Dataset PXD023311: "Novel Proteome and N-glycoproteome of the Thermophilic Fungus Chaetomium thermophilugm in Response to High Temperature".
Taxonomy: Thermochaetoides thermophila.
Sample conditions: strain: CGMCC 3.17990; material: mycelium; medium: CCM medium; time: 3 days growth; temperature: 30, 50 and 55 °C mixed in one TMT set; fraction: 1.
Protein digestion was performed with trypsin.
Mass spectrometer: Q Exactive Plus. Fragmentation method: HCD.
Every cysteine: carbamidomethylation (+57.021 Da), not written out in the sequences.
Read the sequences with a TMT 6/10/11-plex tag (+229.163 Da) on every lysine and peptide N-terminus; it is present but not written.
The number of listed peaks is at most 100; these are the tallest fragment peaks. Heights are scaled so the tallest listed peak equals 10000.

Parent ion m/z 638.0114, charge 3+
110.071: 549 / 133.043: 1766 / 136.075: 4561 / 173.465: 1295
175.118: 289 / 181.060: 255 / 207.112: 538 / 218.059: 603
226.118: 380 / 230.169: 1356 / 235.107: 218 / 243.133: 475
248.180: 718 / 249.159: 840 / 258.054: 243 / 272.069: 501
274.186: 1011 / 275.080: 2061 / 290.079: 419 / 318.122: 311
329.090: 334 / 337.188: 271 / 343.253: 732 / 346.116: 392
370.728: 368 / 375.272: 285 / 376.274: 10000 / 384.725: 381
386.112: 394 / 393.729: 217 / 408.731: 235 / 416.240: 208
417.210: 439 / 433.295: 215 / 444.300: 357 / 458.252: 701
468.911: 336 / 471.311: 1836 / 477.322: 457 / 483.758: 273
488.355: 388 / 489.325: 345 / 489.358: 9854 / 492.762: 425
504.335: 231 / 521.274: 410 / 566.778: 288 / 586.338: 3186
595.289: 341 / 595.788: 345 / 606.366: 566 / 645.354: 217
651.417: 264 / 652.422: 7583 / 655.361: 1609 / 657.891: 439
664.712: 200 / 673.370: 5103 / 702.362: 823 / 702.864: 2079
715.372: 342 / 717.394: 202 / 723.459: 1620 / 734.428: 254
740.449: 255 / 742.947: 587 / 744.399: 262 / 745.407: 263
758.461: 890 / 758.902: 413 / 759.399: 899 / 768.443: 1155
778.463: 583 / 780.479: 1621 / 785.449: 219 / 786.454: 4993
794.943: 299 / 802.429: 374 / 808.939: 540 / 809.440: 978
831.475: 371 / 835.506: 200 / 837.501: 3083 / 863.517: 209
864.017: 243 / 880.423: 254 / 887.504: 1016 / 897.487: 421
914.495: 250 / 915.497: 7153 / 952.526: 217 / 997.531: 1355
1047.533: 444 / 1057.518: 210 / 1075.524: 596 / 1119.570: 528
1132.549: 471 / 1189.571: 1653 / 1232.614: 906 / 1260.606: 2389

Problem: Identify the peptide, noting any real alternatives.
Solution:
1. LQN(+0.98)SLECGGAYLK, very high, 99%

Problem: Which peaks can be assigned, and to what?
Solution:
- y1, 376.274
- y2, 489.358
- y3, 652.422
- y4, 723.459
- y5, 780.479
- y6, 837.501
- y7, 997.531
- b1, 343.253
- b2, 471.311
- b3, 586.338
- b4, 673.370
- b5, 786.454
- b6, 915.497
- b7, 1075.524
- b8, 1132.549
- b9, 1189.571
- b10, 1260.606
- b4-H2O, 655.361
- b5-H2O, 768.443
- b6-H2O, 897.487
- b7-H2O, 1057.518
- a5, 758.461
- a6, 887.504
- a7, 1047.533
- a10, 1232.614
- internal-AY-CO, 207.112
- internal-CG, 218.059
- internal-AY, 235.107
- internal-LE, 243.133
- internal-EC-H2O, 272.069
- internal-CGG, 275.080
- internal-EC, 290.079
- internal-CGGA, 346.116
- Imm-C(cam), 133.043
- Imm-Y, 136.075
- whole tag, 230.169

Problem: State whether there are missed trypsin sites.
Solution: None present.

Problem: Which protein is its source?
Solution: Calnexin-like protein (CTHT_0053590, G0SBH4, Chaetomium thermophilum), residues 147 to 159.